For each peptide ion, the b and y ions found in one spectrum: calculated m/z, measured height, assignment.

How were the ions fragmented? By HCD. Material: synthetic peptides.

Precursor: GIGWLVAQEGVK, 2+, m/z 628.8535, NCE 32
m/z 843.493 (I 100.00) = y8
m/z 730.409 (I 90.82) = y7
m/z 631.341 (I 60.60) = y6
m/z 1086.594 (I 38.13) = y10
m/z 414.214 (I 21.42) = b4
m/z 171.113 (I 13.84) = b2
m/z 560.304 (I 11.90) = y5
m/z 303.203 (I 11.38) = y3
m/z 432.245 (I 10.24) = y4
m/z 228.134 (I 8.78) = b3
m/z 527.298 (I 8.07) = b5
m/z 1029.573 (I 7.40) = y9
m/z 147.113 (I 6.67) = y1
m/z 697.403 (I 2.30) = b7
m/z 626.366 (I 2.29) = b6
m/z 246.181 (I 1.60) = y2
m/z 515.290 (I 1.35) = y9^2
m/z 422.250 (I 0.97) = y8^2

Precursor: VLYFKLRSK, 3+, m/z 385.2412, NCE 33
m/z 778.493 (I 100.00) = y6
m/z 631.425 (I 96.83) = y5
m/z 503.330 (I 80.47) = y4
m/z 389.750 (I 32.59) = y6^2
m/z 471.282 (I 31.64) = y7^2
m/z 390.246 (I 20.52) = y3
m/z 941.557 (I 15.47) = y7
m/z 316.216 (I 12.08) = y5^2
m/z 527.824 (I 11.37) = y8^2
m/z 147.113 (I 9.80) = y1
m/z 213.160 (I 7.14) = b2
m/z 234.145 (I 3.83) = y2
m/z 252.169 (I 2.32) = y4^2

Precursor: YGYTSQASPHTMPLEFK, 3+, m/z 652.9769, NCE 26
m/z 787.388 (I 100.00) = y14^2
m/z 897.430 (I 88.96) = y16^2
m/z 736.864 (I 80.03) = y13^2
m/z 868.919 (I 69.82) = y15^2
m/z 221.092 (I 29.64) = b2
m/z 294.181 (I 20.50) = y2
m/z 693.348 (I 18.62) = y12^2
m/z 1099.560 (I 18.51) = y9
m/z 633.361 (I 15.87) = y5
m/z 629.318 (I 15.34) = y11^2
m/z 550.284 (I 14.29) = y9^2
m/z 384.155 (I 12.67) = b3
m/z 764.401 (I 5.97) = y6
m/z 147.113 (I 5.44) = y1
m/z 865.449 (I 5.05) = y7
m/z 485.203 (I 4.75) = b4
m/z 593.800 (I 4.31) = y10^2
m/z 1186.593 (I 4.28) = y10
m/z 1257.630 (I 4.09) = y11
m/z 501.758 (I 3.75) = y8^2

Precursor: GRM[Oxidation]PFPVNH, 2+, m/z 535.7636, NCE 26
m/z 156.077 (I 100.00) = y1
m/z 915.451 (I 85.06) = b8
m/z 270.120 (I 60.16) = y2
m/z 801.408 (I 56.74) = b7
m/z 605.286 (I 37.89) = b5
m/z 466.241 (I 32.57) = y4
m/z 361.165 (I 7.47) = b3
m/z 710.362 (I 7.06) = y6
m/z 351.673 (I 6.57) = b6^2
m/z 458.218 (I 5.02) = b4
m/z 458.229 (I 5.02) = b8^2
m/z 214.130 (I 4.56) = b2
m/z 702.339 (I 4.09) = b6
m/z 369.188 (I 3.27) = y3
m/z 401.207 (I 3.02) = b7^2
m/z 857.397 (I 2.19) = y7
m/z 429.202 (I 1.57) = y7^2
m/z 507.253 (I 1.29) = y8^2
m/z 303.147 (I 1.05) = b5^2

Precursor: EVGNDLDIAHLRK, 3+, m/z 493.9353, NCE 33
m/z 626.344 (I 100.00) = y11^2
m/z 540.812 (I 50.73) = y9^2
m/z 426.756 (I 41.38) = y7^2
m/z 483.298 (I 37.79) = y8^2
m/z 624.394 (I 33.06) = y5
m/z 147.113 (I 24.88) = y1
m/z 369.243 (I 24.10) = y6^2
m/z 553.357 (I 21.23) = y4
m/z 852.505 (I 18.96) = y7
m/z 229.118 (I 17.92) = b2
m/z 737.478 (I 16.50) = y6
m/z 597.833 (I 13.84) = y10^2
m/z 416.298 (I 11.49) = y3
m/z 303.214 (I 6.64) = y2
m/z 277.182 (I 6.41) = y4^2
m/z 312.701 (I 6.07) = y5^2
m/z 515.210 (I 5.57) = b5
m/z 1080.616 (I 3.70) = y9
m/z 675.878 (I 3.19) = y12^2
m/z 628.294 (I 2.81) = b6
m/z 667.347 (I 2.64) = b12^2

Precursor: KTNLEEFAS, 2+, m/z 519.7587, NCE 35
m/z 106.050 (I 100.00) = y1
m/z 715.362 (I 72.41) = b6
m/z 177.087 (I 54.25) = y2
m/z 862.430 (I 45.36) = b7
m/z 586.320 (I 17.75) = b5
m/z 457.277 (I 12.98) = b4
m/z 933.468 (I 10.07) = b8
m/z 344.193 (I 5.76) = b3
m/z 358.185 (I 4.72) = b6^2
m/z 324.155 (I 3.57) = y3
m/z 293.663 (I 3.48) = b5^2
m/z 230.150 (I 3.42) = b2
m/z 229.142 (I 0.53) = b4^2
m/z 809.368 (I 0.52) = y7
m/z 431.719 (I 0.41) = b7^2

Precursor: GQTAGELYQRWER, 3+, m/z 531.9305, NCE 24
m/z 704.852 (I 100.00) = y11^2
m/z 654.328 (I 36.72) = y10^2
m/z 618.810 (I 31.20) = y9^2
m/z 186.087 (I 19.48) = b2
m/z 287.135 (I 5.26) = b3
m/z 525.778 (I 4.76) = y7^2
m/z 590.299 (I 3.16) = y8^2
m/z 175.119 (I 1.71) = y1
m/z 469.236 (I 1.26) = y6^2
m/z 358.172 (I 0.87) = b4
m/z 387.704 (I 0.71) = y5^2
m/z 490.241 (I 0.45) = y3
m/z 645.815 (I 0.36) = b11^2

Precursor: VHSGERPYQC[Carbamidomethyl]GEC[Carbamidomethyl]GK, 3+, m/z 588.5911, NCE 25
m/z 764.319 (I 100.00) = y13^2
m/z 237.135 (I 32.01) = b2
m/z 720.803 (I 11.02) = y12^2
m/z 550.229 (I 4.59) = y5
m/z 324.167 (I 3.39) = b3
m/z 832.849 (I 2.92) = y14^2
m/z 809.330 (I 2.91) = b14^2
m/z 364.165 (I 2.47) = y3

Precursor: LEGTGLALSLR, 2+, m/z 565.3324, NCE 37
m/z 887.531 (I 100.00) = y9
m/z 559.356 (I 44.21) = y5
m/z 729.462 (I 39.89) = y7
m/z 243.134 (I 29.37) = b2
m/z 1016.573 (I 22.66) = y10
m/z 488.319 (I 18.82) = y4
m/z 175.119 (I 13.54) = y1
m/z 672.440 (I 13.44) = y6
m/z 375.235 (I 13.24) = y3
m/z 830.509 (I 12.67) = y8
m/z 300.155 (I 6.65) = b3
m/z 288.203 (I 3.60) = y2
m/z 458.225 (I 0.98) = b5
m/z 401.203 (I 0.75) = b4
m/z 642.346 (I 0.38) = b7
m/z 955.546 (I 0.30) = b10

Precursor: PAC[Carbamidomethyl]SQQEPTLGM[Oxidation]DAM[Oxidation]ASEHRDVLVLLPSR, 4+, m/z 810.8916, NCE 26
m/z 814.082 (I 100.00) = y22^3
m/z 801.320 (I 88.82) = b7
m/z 1065.028 (I 77.29) = y19^2
m/z 869.967 (I 36.84) = y15^2
m/z 796.449 (I 35.52) = y14^2
m/z 710.354 (I 34.08) = y19^3
m/z 672.277 (I 31.03) = b6
m/z 748.049 (I 30.15) = y20^3
m/z 999.420 (I 29.57) = b9
m/z 329.128 (I 28.83) = b3
m/z 962.999 (I 27.66) = y17^2
m/z 905.486 (I 26.27) = y16^2
m/z 585.372 (I 23.97) = y5
m/z 1220.620 (I 23.32) = y22^2
m/z 544.218 (I 22.97) = b5
m/z 760.931 (I 20.41) = y13^2
m/z 1036.517 (I 17.61) = y18^2
m/z 1121.570 (I 15.61) = y20^2
m/z 169.097 (I 14.75) = b2
m/z 472.288 (I 13.87) = y4
m/z 684.440 (I 13.54) = y6
m/z 652.893 (I 13.05) = y11^2
m/z 359.204 (I 13.01) = y3
m/z 942.469 (I 11.43) = y25^3
m/z 1112.504 (I 11.03) = b10
m/z 416.160 (I 10.97) = b4
m/z 175.119 (I 10.55) = y1
m/z 691.347 (I 10.18) = y18^3
m/z 853.042 (I 9.78) = b23^3
m/z 1048.502 (I 8.44) = y28^3
m/z 886.065 (I 8.11) = b24^3
m/z 1172.093 (I 7.86) = y21^2
m/z 971.480 (I 7.68) = y26^3
m/z 642.335 (I 7.64) = y17^3
m/z 797.524 (I 7.38) = y7
m/z 717.415 (I 6.82) = y12^2
m/z 603.993 (I 6.68) = y16^3
m/z 923.760 (I 6.44) = b25^3
m/z 857.096 (I 5.64) = y23^3
m/z 1024.823 (I 5.56) = y27^3
m/z 899.783 (I 5.56) = y24^3
m/z 584.364 (I 5.51) = y10^2

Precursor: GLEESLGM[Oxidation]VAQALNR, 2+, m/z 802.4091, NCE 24
m/z 975.504 (I 100.00) = y9
m/z 672.379 (I 55.57) = y6
m/z 473.283 (I 40.43) = y4
m/z 601.342 (I 33.86) = y5
m/z 289.162 (I 30.98) = y2
m/z 771.447 (I 26.83) = y7
m/z 1175.620 (I 25.51) = y11
m/z 1088.588 (I 23.63) = y10
m/z 402.246 (I 22.96) = y3
m/z 629.314 (I 16.87) = b6
m/z 918.483 (I 16.81) = y8
m/z 171.113 (I 14.90) = b2
m/z 932.439 (I 14.83) = b9
m/z 516.230 (I 12.37) = b5
m/z 300.155 (I 11.83) = b3
m/z 429.198 (I 11.26) = b4
m/z 1003.477 (I 10.75) = b10
m/z 717.356 (I 10.15) = y13^2
m/z 652.835 (I 9.50) = y12^2
m/z 1131.535 (I 9.14) = b11
m/z 833.371 (I 8.47) = b8
m/z 1304.663 (I 8.46) = y12
m/z 175.119 (I 7.94) = y1
m/z 1202.572 (I 6.93) = b12
m/z 1315.656 (I 6.85) = b13
m/z 588.314 (I 6.36) = y11^2
m/z 686.336 (I 5.66) = b7
m/z 544.798 (I 2.65) = y10^2
m/z 1429.699 (I 2.19) = b14
m/z 1433.705 (I 1.52) = y13
m/z 773.898 (I 0.94) = y14^2

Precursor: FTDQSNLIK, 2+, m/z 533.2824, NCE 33
m/z 817.441 (I 100.00) = y7
m/z 918.489 (I 54.05) = y8
m/z 702.414 (I 31.79) = y6
m/z 574.356 (I 31.49) = y5
m/z 249.123 (I 26.66) = b2
m/z 147.113 (I 22.33) = y1
m/z 260.197 (I 15.19) = y2
m/z 487.324 (I 9.65) = y4
m/z 373.281 (I 8.54) = y3
m/z 364.150 (I 2.94) = b3
m/z 459.748 (I 2.33) = y8^2
m/z 806.368 (I 2.11) = b7
m/z 693.284 (I 1.83) = b6
m/z 492.209 (I 1.47) = b4
m/z 579.241 (I 1.00) = b5